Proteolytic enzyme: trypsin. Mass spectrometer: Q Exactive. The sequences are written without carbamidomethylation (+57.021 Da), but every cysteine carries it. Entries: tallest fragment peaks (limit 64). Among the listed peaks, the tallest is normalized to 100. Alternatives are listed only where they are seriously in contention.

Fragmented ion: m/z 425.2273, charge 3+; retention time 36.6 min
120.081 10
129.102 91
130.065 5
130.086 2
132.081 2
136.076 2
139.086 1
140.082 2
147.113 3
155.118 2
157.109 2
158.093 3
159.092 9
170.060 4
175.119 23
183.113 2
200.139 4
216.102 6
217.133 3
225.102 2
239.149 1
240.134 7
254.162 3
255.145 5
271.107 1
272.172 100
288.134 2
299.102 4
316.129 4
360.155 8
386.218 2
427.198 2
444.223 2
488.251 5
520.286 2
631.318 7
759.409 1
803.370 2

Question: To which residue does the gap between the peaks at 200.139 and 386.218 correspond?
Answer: The step is 186.079; tryptophan (W) has residue mass 186.079 and matches it.

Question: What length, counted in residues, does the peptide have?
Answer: Length: 10 residues.

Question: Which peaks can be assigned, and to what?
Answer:
175.12 y1 +R
272.17 y2 +P
631.32 y5 +PFD
759.41 y6 +K
200.14 b2 +AK
386.22 b3 +W
157.11 y1-H2O
158.09 y1-NH3
254.16 y2-H2O
255.15 y2-NH3
183.11 b2-NH3
288.13 internal-WE-CO
316.13 internal-WE
360.16 internal-PFD
444.22 internal-KWE
488.25 internal-KPFD
120.08 Imm-F
159.09 Imm-W

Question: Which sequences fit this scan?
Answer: AKWEKPFDPR
Confidence: confident, 98%
Other possibilities: none close

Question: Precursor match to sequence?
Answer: Calculated m/z 425.2278 implies an error of -1.1 ppm.

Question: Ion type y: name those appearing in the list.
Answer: y1, y2, y5 and y6.

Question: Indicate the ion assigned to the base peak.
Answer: The identity of the m/z 272.172 peak is y2: the last 2 residues (PR), charge 1+.

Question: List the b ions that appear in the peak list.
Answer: b2 and b3.